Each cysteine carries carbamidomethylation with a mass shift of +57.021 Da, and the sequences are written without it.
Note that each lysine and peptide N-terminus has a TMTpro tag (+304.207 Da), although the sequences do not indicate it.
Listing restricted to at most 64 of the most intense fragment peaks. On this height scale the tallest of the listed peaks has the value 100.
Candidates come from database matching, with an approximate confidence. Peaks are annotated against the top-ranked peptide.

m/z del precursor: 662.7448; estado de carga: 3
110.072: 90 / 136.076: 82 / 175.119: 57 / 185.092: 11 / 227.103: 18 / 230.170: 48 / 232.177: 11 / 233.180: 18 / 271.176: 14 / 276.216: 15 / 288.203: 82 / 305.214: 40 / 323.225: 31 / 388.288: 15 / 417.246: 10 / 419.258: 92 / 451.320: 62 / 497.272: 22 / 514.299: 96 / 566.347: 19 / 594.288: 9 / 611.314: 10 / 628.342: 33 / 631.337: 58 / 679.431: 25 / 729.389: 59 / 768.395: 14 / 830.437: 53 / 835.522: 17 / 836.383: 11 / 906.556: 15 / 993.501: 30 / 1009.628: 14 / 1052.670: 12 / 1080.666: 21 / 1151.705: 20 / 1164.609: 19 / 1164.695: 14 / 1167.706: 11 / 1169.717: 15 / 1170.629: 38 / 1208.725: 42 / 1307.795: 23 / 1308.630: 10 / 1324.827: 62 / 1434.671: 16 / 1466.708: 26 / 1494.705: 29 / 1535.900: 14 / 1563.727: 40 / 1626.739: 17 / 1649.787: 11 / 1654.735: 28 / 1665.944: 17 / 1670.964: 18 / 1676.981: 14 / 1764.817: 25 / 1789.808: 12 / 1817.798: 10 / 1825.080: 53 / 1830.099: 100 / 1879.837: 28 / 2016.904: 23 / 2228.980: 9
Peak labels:
m/z 305.214: whole tag
m/z 451.320: y1
m/z 566.347: y2
m/z 679.431: y3
m/z 835.522: y5
m/z 906.556: y6
m/z 1009.628: b4
m/z 1052.670: a5
m/z 1080.666: b5
m/z 1151.705: b6
m/z 1208.725: b7
m/z 1307.795: b8
m/z 1535.900: b10
Best hit: KANSAAGVLDK, probability 90%
Formula: C69[13C]21H155N17[15N]6O25
Theoretical neutral mass: 1985.2091 Da
Precursor error: +1.7 ppm
Bond coverage: 7 of 10
Taxon: Python bivittatus
Peptide ends: one end was not made by the enzyme

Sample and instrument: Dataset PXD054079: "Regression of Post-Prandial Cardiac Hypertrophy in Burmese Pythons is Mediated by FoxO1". Taxonomy: Python bivittatus. Protease used: trypsin. Spectrometer: Q Exactive HF-X. The peak lists were processed by MaxQuant, which moves fragments of known charge to their 1+ m/z.